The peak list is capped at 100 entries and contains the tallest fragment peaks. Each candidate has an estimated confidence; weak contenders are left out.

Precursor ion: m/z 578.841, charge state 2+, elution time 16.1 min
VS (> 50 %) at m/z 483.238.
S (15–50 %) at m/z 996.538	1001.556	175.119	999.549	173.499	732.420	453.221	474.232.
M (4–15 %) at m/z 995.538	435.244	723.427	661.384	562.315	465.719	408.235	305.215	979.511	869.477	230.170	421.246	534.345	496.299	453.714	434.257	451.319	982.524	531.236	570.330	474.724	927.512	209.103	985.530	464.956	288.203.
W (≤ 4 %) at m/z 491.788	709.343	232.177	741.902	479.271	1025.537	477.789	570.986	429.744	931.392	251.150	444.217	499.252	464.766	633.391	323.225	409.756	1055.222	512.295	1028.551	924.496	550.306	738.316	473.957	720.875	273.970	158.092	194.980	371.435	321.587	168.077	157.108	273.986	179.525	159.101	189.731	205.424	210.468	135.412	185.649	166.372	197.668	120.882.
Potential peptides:
1) [TMTpro]-EQVAHIR (very likely, 95%)
Modified residues: a TMTpro tag on the N-terminus
Calculated monoisotopic mass: 1155.6685 Da
Protein match: non-specific serine/threonine protein kinase (Stk38l, A0ABK0LVI7)
Location: 139-145
Protein's organism: Rattus norvegicus
Neutral mass: 1155.667 Da
Order not shown by the fragments: none
Annotation: 175.119 (y(1)), 288.203 (y(2)), 496.299 (y(4)), 723.427 (y(6)), 434.257 (b(1)), 562.315 (b(2)), 661.384 (b(3)), 732.420 (b(4)), 869.477 (b(5)), 435.244 (b(5)^2), 491.788 (b(6)^2), 157.108 (y(1)-18), 158.092 (y(1)-17), 408.235 (y(3)-17), 479.271 (y(4)-17), 633.391 (a(3)), 570.330 (parent-17^2), 305.215 (intact tag)

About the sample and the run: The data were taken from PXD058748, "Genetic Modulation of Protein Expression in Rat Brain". Sampled organism(s): Rattus norvegicus. Sample details: material: whole brain. Digestion was done with trypsin. Note that the data were acquired on Orbitrap Fusion with HCD fragmentation.